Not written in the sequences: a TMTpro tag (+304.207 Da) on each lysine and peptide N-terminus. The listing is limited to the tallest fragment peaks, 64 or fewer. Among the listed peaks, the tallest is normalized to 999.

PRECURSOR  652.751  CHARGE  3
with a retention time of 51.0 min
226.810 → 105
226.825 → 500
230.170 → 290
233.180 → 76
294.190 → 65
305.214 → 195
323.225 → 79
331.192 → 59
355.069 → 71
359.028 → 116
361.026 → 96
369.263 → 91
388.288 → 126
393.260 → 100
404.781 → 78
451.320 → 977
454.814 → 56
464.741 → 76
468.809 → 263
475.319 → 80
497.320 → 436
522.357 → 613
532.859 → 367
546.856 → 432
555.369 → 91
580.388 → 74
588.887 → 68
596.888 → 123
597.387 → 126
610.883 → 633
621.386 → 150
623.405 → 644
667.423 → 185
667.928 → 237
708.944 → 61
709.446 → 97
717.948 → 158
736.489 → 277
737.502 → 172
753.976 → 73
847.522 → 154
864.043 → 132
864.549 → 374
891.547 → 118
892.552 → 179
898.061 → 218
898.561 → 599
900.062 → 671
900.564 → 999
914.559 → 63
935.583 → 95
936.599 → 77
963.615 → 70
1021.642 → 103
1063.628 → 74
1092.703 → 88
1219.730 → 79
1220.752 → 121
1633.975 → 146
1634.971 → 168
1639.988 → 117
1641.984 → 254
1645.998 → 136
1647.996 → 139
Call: KAQGVQLTAK
How sure: 0.99
Modified residues: only the fixed ones
Molecular formula: C69[13C]21H157N17[15N]6O23
Calculated mass: 1955.2349 Da
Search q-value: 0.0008
Precursor neutral mass: 1955.231 Da
Order taken from the database: none
Marked peaks: 451.32 [y1], 623.41 [y3], 610.88 [b6(2+)], 522.36 [y2], 497.32 [b4(2+)], 546.86 [b5(2+)], 864.55 [y5], 736.49 [y4], 468.81 [b3(2+)], 667.93 [b7(2+) 13C], 305.21 [cleaved tag], 667.42 [b7(2+)], 717.95 [b8(2+)], 847.52 [y5-NH3], 1220.75 [b6], 709.45 [b8-H2O(2+) 13C], 369.26 [b1(2+)], 1092.70 [b5], 1219.73 [y9], 404.78 [b2(2+)], 963.62 [y6], 708.94 [b8-H2O(2+)]

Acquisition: Proteolysis: trypsin. Data were collected on Orbitrap Fusion Lumos.